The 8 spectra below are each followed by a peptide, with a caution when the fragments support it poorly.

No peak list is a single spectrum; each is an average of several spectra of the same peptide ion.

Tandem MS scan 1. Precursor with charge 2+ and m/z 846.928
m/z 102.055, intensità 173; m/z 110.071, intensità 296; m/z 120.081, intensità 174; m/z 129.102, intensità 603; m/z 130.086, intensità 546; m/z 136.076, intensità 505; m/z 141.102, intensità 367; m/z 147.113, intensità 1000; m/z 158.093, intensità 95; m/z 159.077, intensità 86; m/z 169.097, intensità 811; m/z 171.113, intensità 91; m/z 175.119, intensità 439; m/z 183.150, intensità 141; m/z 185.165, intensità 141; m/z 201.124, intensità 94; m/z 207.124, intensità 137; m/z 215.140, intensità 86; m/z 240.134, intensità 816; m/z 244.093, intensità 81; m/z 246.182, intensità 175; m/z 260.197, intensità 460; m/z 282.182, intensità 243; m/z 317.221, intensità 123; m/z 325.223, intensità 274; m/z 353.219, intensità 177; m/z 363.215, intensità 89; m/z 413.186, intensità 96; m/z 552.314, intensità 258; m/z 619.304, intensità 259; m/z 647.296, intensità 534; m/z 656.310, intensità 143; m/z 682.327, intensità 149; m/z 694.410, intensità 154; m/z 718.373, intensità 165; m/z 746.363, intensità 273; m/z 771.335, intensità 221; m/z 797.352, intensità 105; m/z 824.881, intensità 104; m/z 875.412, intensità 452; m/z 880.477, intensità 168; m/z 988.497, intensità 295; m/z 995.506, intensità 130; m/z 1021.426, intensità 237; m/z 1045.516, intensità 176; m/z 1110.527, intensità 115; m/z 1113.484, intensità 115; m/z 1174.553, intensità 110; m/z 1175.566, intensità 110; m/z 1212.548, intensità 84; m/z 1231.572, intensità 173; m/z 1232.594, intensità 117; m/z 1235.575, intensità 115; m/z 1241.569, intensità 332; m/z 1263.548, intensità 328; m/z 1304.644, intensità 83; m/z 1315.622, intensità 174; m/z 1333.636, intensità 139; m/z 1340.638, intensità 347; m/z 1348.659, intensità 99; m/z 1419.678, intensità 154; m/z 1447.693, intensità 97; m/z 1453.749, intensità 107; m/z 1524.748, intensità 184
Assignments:
  694.410 y6
  880.477 y8 +AD
  995.506 y9 +D
  1110.527 y10 +D
  1340.638 y12 +VM
  169.097 b2 +AP
  240.134 b3 +A
  353.219 b4 +I
  1241.569 b12
  1524.748 b15 +LAV
  141.102 a2
  325.223 a4
  282.182 internal PAI
  102.055 E immonium
Putative IDs: {"APAIVMDDADLELAVK plus a sodium ion in place of a proton (+21.982 Da), site not determined": 0.75, "APAIVMDDADIELAVK with a sodium ion in place of a proton (+21.982 Da) (unlocalised)": 0.20}

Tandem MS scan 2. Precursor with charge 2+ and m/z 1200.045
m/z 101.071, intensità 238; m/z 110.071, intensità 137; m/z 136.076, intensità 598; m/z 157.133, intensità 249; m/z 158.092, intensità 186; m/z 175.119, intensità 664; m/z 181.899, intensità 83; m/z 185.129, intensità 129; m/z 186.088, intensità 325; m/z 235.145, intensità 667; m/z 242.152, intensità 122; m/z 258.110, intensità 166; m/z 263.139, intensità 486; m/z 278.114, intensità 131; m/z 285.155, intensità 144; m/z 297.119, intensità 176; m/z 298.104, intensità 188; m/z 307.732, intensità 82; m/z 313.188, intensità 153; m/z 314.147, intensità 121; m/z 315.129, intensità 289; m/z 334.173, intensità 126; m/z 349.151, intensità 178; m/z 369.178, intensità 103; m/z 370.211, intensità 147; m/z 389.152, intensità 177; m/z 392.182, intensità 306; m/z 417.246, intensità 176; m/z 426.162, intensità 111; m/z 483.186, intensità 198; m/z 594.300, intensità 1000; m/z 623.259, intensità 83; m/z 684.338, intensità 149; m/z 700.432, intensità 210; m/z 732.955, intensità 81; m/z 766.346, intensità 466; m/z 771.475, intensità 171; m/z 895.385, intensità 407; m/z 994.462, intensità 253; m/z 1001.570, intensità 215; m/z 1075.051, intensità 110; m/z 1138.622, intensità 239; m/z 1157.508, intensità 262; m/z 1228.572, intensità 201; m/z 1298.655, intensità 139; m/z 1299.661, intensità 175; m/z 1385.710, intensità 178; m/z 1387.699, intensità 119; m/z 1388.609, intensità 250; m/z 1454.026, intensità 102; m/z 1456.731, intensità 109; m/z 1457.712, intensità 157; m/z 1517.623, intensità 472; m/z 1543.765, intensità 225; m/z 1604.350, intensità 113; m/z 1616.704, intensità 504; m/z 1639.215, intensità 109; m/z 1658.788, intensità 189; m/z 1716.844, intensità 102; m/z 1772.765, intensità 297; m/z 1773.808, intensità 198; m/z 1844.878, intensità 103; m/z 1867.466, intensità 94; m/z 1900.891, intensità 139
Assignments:
  175.119 y1 +R
  417.246 y3 +LE
  700.432 y6 +GLI
  771.475 y7 +A
  1001.570 y9 +TE
  1138.622 y10 +H
  1298.655 y11 +C(+57.02)
  1385.710 y12 +S
  1456.731 y13 +A
  1543.765 y14 +S
  1658.788 y15 +D
  1844.878 y17 +N(+0.98)A
  263.139 b2 +VY
  392.182 b3 +E
  158.092 y1-NH3
  684.338 y12-H2O++
  235.145 a2
  242.152 internal AGL
  258.110 internal EAG
  110.071 H immonium
  136.076 Y immonium
  1299.661 y11 iso1
  1457.712 y13 iso1
Putative IDs: {"VYEYN(+0.98)ADSASC(+57.02)HTEAGLILER": 0.99}
Intensity explained: 40% | From protein: Bifunctional glutathionylspermidine synthetase/amidase (gss, P0AES0) | Stretches of unproven order: V1-Y2, N5-A6, T13-E14, G16-I18, L19-E20

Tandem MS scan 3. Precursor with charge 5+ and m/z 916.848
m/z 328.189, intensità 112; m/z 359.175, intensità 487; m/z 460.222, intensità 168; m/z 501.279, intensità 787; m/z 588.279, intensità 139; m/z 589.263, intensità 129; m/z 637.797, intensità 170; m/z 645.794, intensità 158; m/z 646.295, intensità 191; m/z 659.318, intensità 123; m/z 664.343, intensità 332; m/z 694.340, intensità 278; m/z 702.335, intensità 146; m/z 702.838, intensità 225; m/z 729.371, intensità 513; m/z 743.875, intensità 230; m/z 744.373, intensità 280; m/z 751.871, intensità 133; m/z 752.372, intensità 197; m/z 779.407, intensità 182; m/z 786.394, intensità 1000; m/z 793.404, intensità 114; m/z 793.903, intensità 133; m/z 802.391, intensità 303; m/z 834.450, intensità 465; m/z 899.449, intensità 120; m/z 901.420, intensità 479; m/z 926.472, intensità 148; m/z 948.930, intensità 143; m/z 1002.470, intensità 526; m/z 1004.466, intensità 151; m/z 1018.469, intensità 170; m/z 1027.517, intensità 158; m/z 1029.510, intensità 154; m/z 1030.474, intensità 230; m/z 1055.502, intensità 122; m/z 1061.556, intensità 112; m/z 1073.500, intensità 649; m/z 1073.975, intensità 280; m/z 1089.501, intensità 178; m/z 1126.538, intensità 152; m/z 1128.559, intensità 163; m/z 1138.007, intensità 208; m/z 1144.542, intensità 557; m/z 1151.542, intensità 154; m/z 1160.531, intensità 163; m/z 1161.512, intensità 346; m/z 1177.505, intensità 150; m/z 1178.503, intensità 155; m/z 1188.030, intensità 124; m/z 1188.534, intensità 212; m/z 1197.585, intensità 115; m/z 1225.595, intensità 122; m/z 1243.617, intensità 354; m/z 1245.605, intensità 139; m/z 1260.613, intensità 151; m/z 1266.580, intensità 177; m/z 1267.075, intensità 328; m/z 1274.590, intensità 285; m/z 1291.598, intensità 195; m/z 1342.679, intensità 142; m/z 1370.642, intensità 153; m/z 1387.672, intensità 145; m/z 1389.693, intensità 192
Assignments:
  664.343 y7
  834.450 y9 +GL
  1061.556 y11 +NL
  1389.693 y14 +EAQ
  1243.617 y13-NH3
Putative IDs: {"YYDELPTEGN(+0.98)EHGQ(+0.98)AFRDVELEKELLIEAQNLGLGAQFGGK": 0.35, "YYDELPTEGN(+0.98)EHGQAFRDVELEKELLIEAQ(+0.98)NLGLGAQFGGK": 0.15, "YYDELPTEGN(+0.98)EHGQAFRDVELEKELLIEAQN(+0.98)LGLGAQFGGK": 0.10}
The site of the modification is ambiguous.

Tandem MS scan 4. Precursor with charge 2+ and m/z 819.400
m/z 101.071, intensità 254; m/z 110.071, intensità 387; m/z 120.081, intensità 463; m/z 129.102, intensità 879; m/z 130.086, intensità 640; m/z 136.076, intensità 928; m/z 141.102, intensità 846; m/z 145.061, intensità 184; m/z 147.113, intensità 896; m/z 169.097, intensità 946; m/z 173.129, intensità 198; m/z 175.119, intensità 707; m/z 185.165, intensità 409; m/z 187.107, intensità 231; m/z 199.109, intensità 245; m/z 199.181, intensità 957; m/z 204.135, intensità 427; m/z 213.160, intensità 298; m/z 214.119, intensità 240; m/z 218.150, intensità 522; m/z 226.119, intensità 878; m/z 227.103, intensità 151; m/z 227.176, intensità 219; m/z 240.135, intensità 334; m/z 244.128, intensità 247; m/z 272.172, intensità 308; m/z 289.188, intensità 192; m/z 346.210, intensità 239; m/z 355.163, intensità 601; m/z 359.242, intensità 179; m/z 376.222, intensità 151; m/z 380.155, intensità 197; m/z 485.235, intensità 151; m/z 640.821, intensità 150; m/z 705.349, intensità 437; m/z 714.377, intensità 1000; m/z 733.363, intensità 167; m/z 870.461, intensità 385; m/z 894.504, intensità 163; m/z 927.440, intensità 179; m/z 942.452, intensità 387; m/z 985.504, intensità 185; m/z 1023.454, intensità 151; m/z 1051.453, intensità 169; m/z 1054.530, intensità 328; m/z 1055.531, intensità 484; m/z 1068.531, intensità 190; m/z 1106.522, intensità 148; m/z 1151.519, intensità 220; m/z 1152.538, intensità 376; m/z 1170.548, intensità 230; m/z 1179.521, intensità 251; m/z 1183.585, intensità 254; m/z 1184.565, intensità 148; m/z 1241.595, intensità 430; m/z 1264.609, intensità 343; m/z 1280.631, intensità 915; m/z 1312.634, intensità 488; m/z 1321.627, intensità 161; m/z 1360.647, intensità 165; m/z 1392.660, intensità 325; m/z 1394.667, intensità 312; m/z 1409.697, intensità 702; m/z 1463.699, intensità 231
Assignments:
  169.097 y1 +K-(+21.98)
  240.135 y2 +A
  894.504 y9
  1054.530 y10 +C(+57.02)
  1183.585 y11 +E
  1280.631 y12 +P
  640.821 y12++
  1394.667 y13 +N
  145.061 b2 +GS
  244.128 b3 +V
  226.119 b3-H2O
  101.071 Q immonium
Putative IDs: {"GSVNPEC(+57.02)TLAQLGAAK, carrying a sodium ion in place of a proton (+21.982 Da) at an undetermined site": 0.99}
From protein: Isocitrate lyase (aceA, P0A9G6)

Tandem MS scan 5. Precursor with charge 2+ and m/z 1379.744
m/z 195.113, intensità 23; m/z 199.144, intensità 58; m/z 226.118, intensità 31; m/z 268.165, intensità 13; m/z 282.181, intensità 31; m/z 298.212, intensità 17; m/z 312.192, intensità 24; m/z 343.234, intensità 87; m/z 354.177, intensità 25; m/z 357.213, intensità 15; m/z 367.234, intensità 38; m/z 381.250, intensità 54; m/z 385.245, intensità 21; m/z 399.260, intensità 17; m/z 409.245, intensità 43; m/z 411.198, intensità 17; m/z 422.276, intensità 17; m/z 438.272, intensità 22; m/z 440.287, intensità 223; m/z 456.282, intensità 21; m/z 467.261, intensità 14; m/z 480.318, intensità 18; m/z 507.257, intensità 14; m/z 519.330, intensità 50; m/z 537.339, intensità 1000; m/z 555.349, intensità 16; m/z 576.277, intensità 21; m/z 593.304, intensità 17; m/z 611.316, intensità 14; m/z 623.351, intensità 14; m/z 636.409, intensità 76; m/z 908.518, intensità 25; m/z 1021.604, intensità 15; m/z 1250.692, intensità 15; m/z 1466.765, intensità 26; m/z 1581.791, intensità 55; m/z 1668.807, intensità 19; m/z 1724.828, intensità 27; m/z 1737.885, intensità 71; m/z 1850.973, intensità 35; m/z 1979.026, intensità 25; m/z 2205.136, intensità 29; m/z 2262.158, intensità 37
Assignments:
  343.234 y3 +PVK
  440.287 y4 +P
  537.339 y5 +P
  636.409 y6 +V
  1250.692 y11
  1466.765 y13 +SE
  1581.791 y14 +D
  1737.885 y16 +GV
  1850.973 y17 +L
  1979.026 y19 +GA
  199.144 b2 +VV
  298.212 b3 +V
  385.245 b4 +S
  555.349 b6 +LG
  908.518 b10
  1021.604 b11 +L
  422.276 y4-H2O
  367.234 b4-H2O
  480.318 b5-H2O
  2205.136 b22-NH3
  195.113 internal PP
  226.118 internal PQ
  268.165 internal LGP
  354.177 internal PQGA
  357.213 internal VSLG
  399.260 internal VVSL
  467.261 internal PQGAL
Putative IDs: {"VVVSLGPQGALGVDSENC(+57.02)IQVVPPPVK": 0.99}
Intensity explained: 83% | From protein: ATP-dependent 6-phosphofructokinase isozyme 2 (pfkB, P06999) | Stretches of unproven order: L5-G6, P7-Q8, G9-A10, G12-V13, S15-E16, N17-V21, P25-K27

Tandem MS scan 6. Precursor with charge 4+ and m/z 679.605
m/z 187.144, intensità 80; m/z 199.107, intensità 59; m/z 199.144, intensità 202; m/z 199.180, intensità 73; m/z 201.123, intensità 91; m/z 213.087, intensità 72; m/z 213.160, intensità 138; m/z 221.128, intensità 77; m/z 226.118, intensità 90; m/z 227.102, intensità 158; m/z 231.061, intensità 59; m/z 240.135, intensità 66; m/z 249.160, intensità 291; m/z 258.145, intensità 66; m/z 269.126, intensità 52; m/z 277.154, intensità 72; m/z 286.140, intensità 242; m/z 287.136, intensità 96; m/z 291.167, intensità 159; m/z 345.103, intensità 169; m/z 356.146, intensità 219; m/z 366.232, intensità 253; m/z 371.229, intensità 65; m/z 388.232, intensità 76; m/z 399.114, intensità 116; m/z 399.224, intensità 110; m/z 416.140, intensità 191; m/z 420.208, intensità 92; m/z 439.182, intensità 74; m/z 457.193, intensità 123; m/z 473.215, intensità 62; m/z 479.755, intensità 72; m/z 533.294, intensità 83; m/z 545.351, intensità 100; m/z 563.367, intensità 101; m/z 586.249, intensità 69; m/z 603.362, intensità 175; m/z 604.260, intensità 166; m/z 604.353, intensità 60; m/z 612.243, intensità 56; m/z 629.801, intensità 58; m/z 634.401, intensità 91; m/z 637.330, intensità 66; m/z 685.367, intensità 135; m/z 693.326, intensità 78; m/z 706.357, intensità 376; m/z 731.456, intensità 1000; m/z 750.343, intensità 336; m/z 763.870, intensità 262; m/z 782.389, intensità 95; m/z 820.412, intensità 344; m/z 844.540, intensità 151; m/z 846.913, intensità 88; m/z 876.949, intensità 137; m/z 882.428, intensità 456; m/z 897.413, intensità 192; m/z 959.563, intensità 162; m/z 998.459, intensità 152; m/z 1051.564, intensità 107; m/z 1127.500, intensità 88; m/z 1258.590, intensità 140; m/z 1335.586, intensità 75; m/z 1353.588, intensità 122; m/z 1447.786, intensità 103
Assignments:
  563.367 y4
  634.401 y5 +A
  731.456 y6 +P
  366.232 y6++
  844.540 y7 +I
  959.563 y8 +D
  1447.786 y12
  1051.564 y18++
  199.144 b2 +VV
  545.351 y4-H2O
  693.326 b7-H2O
  345.103 internal NDN(+0.98)
  416.140 internal NDN(+0.98)A
  604.260 internal PDYLD
Putative IDs: {"VVNDN(+0.98)APQTAKEPDYLDIPAFLRK": 0.50, "VVN(+0.98)DNAPQTAKEPDYLDIPAFLRK": 0.40}
The site of the modification is ambiguous.
From protein: Cell division protein FtsZ (ftsZ, P0A9A6)

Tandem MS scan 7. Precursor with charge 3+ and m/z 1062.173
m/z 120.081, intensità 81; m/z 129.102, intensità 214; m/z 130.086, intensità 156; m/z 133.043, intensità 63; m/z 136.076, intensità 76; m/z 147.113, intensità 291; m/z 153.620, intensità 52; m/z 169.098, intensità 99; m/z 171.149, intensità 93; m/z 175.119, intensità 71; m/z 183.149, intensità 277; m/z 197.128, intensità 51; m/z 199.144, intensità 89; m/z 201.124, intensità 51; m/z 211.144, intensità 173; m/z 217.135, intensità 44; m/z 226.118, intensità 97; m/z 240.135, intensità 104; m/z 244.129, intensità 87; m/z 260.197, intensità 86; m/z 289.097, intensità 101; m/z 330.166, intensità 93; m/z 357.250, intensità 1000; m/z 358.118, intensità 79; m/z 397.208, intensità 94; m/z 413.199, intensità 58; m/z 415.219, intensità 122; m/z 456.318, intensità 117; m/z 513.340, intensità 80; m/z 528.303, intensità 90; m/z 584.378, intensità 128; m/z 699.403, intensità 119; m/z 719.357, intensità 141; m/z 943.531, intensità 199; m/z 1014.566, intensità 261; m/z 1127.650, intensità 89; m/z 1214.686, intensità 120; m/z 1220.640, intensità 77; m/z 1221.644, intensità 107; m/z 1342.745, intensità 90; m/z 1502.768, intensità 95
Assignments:
  147.113 y1 +K
  260.197 y2 +I
  357.250 y3 +P
  456.318 y4 +V
  513.340 y5 +G
  584.378 y6 +A
  699.403 y7 +D
  943.531 y9 +LM
  1014.566 y10 +A
  1127.650 y11 +L
  1214.686 y12 +S
  1342.745 y14 +GA
  1502.768 y15 +C(+57.02)
  199.144 b2 +VV
  415.219 b4 +SE
  528.303 b5 +I
  129.102 y1-H2O
  130.086 y1-NH3
  397.208 b4-H2O
  171.149 a2
  183.149 internal PI-CO
  197.128 internal VP
  201.124 internal SL
  211.144 internal PI
  289.097 internal C(+57.02)GA
  330.166 internal SEI
  133.043 C(cam) immonium
Putative IDs: {"VVSEITESN(+0.98)GSSSM(+15.99)ASVC(+57.02)GASLALMDAGVPIK": 0.99}
Intensity explained: 79% | From protein: Polyribonucleotide nucleotidyltransferase (pnp, P05055) | Stretches of unproven order: S3-E4, T6-V17, G19-A20, L24-M25

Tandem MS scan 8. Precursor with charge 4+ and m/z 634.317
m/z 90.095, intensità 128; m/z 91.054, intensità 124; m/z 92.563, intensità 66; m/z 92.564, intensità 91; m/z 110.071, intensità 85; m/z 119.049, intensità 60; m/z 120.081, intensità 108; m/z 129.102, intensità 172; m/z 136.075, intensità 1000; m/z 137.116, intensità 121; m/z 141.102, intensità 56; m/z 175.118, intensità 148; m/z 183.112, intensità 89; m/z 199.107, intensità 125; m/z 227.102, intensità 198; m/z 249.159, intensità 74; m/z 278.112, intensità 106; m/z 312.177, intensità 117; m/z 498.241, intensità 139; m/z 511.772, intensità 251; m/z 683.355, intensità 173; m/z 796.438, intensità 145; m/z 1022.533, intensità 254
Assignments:
  175.118 y1 +R
  312.177 y2 +H
  498.241 y4 +GE
  683.355 y6 +GK
  796.438 y7 +L
  1022.533 y9 +PE
  511.772 y9++
  278.112 b2 +YN
  199.107 internal PE-CO
  227.102 internal PE
  110.071 H immonium
  136.075 Y immonium
Putative IDs: {"YNNALAQSCYLVTAPELGKGEHR": 0.90}
Intensity explained: 72% | From protein: Ion-translocating oxidoreductase complex subunit G (rsxG, P77285) | Stretches of unproven order: Y1-N2, N3-A14, P15-E16, G18-K19, G20-E21

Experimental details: This sample is of Escherichia coli origin. Fragmentation method: HCD.